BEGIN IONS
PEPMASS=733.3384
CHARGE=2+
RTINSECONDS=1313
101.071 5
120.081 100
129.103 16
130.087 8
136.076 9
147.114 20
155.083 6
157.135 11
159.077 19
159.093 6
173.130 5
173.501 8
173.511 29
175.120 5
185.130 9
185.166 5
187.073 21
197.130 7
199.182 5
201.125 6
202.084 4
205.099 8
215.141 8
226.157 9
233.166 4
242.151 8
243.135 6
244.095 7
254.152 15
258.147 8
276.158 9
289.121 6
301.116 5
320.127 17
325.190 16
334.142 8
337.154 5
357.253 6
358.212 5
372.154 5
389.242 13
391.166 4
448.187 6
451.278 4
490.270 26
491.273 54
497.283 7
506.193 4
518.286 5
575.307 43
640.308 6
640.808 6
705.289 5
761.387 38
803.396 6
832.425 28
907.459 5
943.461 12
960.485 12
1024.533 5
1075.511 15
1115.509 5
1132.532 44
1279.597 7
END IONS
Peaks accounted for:
147.11	y1 +K
276.16	y2 +E
389.24	y3 +L
518.29	y4 +E
575.31	y5 +G
761.39	y6 +W
832.43	y7 +A
960.49	y8 +Q
1075.51	y9 +D
1132.53	y10 +G
1279.60	y11 +F
640.31	y11^2
187.07	b2 +DA
334.14	b3 +F
391.17	b4 +G
506.19	b5 +D
705.29	b7 +QA
129.10	y1-H2O
130.09	y1-NH3
258.15	y2-H2O
943.46	y8-NH3
1115.51	y10-NH3
159.08	a2
205.10	int FG
215.14	int EL-CO
243.14	int EL
244.10	int DQ
301.12	int GDQ
320.13	int FGD
372.15	int GDQA
448.19	int FGDQ
101.07	imm. Q
120.08	imm. F
159.09	imm. W
640.81	y11^2+i
Putative peptide: DAFGDQAWGELEK, probability 99%
Elemental formula: C65H92N16O23; Calculated mass: 1464.6521 Da; Backbone bonds with an ion: 11 of 12; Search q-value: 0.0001; Protein: Glyoxylate reductase 1 (GOR1, P53839); Protein positions: 13-25; Taxon: Saccharomyces cerevisiae; Residues whose order the peaks leave open: D1-A2

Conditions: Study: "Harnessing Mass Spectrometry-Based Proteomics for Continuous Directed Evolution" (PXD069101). The biological source of the sample is Saccharomyces cerevisiae. Conditions of this sample: method: nano C18 LC, Orbitrap Fusion DDA, label-free. Cleaved with trypsin. Fragmentation type: HCD.